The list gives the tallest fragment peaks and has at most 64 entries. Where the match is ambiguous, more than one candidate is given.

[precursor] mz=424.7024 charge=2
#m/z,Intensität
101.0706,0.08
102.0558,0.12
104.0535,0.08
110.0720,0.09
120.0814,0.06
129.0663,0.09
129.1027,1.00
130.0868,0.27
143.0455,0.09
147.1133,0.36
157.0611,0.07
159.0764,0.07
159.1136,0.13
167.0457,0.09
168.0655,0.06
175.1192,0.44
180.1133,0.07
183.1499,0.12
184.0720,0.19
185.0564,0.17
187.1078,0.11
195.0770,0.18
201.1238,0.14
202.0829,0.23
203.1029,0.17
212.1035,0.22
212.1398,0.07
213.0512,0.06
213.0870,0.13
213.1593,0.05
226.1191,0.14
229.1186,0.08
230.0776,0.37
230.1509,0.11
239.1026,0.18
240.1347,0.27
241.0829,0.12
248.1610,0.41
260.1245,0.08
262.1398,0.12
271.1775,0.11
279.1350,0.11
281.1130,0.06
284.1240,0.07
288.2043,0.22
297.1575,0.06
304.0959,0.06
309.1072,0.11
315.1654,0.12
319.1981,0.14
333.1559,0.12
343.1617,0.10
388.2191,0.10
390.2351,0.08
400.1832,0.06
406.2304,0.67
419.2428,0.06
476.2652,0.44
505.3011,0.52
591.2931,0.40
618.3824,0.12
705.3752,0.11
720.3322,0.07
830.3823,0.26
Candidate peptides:
* QEDGMIR: secure, 99%
Modified residues: none
Elemental formula: C33H57N11O13S
Monoisotopic mass: 847.3858 Da
Precursor error: +5.2 ppm
Share of listed intensity explained: 19%
Bonds covered: 6 of 6
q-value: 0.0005
Stretches of unproven order: none
What each peak is: y4 at 476.2652, y1 at 175.1192, y5 at 591.2931, y2 at 288.2043, b2-NH3 at 241.0829, imm E at 102.0558, y2-NH3 at 271.1775, imm M at 104.0535, a1 at 101.0706, y6 at 720.3322, y3 at 419.2428

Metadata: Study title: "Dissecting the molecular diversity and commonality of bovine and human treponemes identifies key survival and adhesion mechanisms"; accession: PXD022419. Enzyme: trypsin. Mass spectrometer: Q Exactive.